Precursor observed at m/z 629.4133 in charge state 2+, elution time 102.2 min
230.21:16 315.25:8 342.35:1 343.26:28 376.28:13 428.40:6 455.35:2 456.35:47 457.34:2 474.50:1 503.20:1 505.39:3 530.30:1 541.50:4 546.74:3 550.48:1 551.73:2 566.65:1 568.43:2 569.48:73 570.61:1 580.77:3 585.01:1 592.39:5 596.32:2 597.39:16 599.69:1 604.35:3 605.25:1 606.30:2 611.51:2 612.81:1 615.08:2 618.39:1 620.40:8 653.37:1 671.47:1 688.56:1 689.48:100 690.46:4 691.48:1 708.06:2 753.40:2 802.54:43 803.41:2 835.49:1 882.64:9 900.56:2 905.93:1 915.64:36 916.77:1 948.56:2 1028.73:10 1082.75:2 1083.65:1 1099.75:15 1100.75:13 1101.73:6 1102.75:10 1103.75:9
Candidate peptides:
- (+229.16)-LILPSEK(+229.16), weak
- (+229.16)-ILLPSEK(+229.16), weak
The I/L forms fit the peaks equally well.
Labelled peaks (best match):
* 376.28 = y1
* 505.39 = y2
* 592.39 = y3
* 689.48 = y4
* 802.54 = y5
* 915.64 = y6
* 343.26 = b1
* 456.35 = b2
* 569.48 = b3
* 882.64 = b6
* 315.25 = a1
* 428.40 = a2
* 541.50 = a3
* 620.40 = parent-18^2
* 457.34 = b2 isotope
* 570.61 = b3 isotope
* 690.46 = y4 isotope
* 803.41 = y5 isotope
* 916.77 = y6 isotope

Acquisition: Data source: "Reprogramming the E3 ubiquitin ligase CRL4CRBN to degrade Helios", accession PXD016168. Origin (species): Homo sapiens. The sample: run type: fraction series; strain: Jurkat; material: cells; health: T-cell acute lymphoblastic leukemia cell line; time: 4 hours; tmt channels: vehicle (DMSO) x3, ALV1 1 µM, ALV2 1 µM; fraction: 10. Proteins were cut into peptides with trypsin. MS2 spectra: CID, acquired on Orbitrap Fusion Lumos. Fragment tolerance: 0.5 m/z.